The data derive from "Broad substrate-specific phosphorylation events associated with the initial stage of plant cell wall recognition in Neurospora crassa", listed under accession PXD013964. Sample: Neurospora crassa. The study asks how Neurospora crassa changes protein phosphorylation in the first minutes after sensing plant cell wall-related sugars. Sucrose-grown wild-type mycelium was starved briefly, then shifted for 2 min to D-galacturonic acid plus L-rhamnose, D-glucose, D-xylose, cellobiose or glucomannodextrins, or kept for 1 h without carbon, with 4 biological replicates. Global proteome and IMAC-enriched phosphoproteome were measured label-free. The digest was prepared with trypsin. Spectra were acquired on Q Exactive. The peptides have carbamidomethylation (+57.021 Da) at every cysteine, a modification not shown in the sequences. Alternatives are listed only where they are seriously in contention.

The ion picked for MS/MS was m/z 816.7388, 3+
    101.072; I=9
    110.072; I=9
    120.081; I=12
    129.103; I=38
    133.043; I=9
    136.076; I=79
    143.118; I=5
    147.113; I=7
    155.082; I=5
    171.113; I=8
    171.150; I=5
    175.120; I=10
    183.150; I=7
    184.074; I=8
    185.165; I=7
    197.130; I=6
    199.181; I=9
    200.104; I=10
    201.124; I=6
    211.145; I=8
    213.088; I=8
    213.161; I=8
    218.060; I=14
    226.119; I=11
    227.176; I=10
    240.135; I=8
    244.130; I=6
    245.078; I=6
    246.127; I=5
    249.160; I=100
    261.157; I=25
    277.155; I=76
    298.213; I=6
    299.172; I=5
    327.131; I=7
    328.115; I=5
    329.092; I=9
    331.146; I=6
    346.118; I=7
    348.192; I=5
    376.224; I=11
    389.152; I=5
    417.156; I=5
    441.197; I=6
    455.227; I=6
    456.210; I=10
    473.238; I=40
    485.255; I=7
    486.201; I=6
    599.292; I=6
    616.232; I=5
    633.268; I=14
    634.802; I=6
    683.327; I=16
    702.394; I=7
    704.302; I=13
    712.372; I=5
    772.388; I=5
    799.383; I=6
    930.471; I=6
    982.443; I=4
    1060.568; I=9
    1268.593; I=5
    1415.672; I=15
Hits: {"YLVAQGCIKPLCDLLACPDNK": "99%"}
Modifications: only the fixed ones | Molecular formula: C106H174N28O32S3 | Monoisotopic mass: 2447.2011 Da | Precursor mass error: -2.7 ppm | Intensity explained: 78% | Neutral mass: 2447.195 Da | Order not fixed by the main ion series: Y1-L2, A4-I8, P10-D13, P18-D19
Interpreted peaks:
* 101.07 = imm. Q
* 129.10 = y1-H2O
* 133.04 = imm. C(cam)
* 136.08 = imm. Y
* 143.12 = internal VA-CO
* 147.11 = y1
* 171.11 = internal VA
* 183.15 = internal PL-CO
* 185.17 = internal LV-CO
* 199.18 = internal LL-CO
* 200.10 = internal AQ
* 211.15 = internal PL
* 213.09 = internal PD
* 213.16 = internal LV
* 218.06 = internal GC
* 227.18 = internal LL
* 244.13 = y2-NH3
* 249.16 = a2
* 261.16 = y2
* 277.16 = b2
* 298.21 = internal LLA
* 299.17 = internal VAQ
* 327.13 = internal PDN
* 331.15 = internal GCI
* 346.12 = internal QGC
* 376.22 = b3
* 389.15 = internal LCD
* 417.16 = internal AQGC
* 455.23 = y4-H2O
* 456.21 = y4-NH3
* 473.24 = y4
* 486.20 = internal PLCD
* 599.29 = internal PLCDL
* 633.27 = y5
* 704.30 = y6
* 712.37 = internal PLCDLL
* 772.39 = y13^2
* 799.38 = y7-H2O
* 930.47 = y8
* 1415.67 = y12